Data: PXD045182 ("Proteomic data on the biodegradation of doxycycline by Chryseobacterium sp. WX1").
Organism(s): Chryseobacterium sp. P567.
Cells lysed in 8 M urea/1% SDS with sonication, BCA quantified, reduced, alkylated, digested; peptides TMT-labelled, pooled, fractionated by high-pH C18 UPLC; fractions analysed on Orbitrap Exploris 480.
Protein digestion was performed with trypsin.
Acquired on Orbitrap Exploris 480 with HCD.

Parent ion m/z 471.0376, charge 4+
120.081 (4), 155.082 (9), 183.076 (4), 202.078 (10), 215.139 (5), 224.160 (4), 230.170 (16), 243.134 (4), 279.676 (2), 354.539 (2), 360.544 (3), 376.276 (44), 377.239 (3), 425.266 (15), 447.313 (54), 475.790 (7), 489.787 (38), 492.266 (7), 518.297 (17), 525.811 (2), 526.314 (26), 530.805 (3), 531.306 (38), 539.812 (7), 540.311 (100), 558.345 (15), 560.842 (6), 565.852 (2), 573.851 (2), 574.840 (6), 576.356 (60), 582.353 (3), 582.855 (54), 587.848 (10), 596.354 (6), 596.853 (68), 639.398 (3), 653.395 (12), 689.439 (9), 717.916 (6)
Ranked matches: {"[TMT6plex]-FDK[TMT6plex]ETLIEAK[TMT6plex]": "99%"}
PTMs: a TMT 6/10/11-plex tag on the N-terminus, a TMT 6/10/11-plex tag on K3 and a TMT 6/10/11-plex tag on K10
Elemental formula: C78[13C]12H148N15[15N]3O24
Precursor error: -0.8 ppm
Matched intensity: 75%
Bonds covered: 9 of 9
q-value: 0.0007
Source protein: Carbamoyl phosphate synthase large chain (carB, A0AAD0YWU3)
Location: 479-488
Precursor neutral mass: 1880.121 Da
Residues whose order the peaks leave open: none
Fragment matches:
120.081 → Imm-F
215.139 → internal TL
224.160 → y2++
230.170 → whole tag
243.134 → internal IE
279.676 → y3-H2O++
376.276 → y1
377.239 → b1
425.266 → b3++
447.313 → y2
489.787 → b4++
492.266 → b2
531.306 → b5-H2O++
540.311 → b5++
558.345 → y3-H2O
576.356 → y3
587.848 → b6-H2O++
596.853 → b6++
653.395 → b7++
689.439 → y4
717.916 → b8++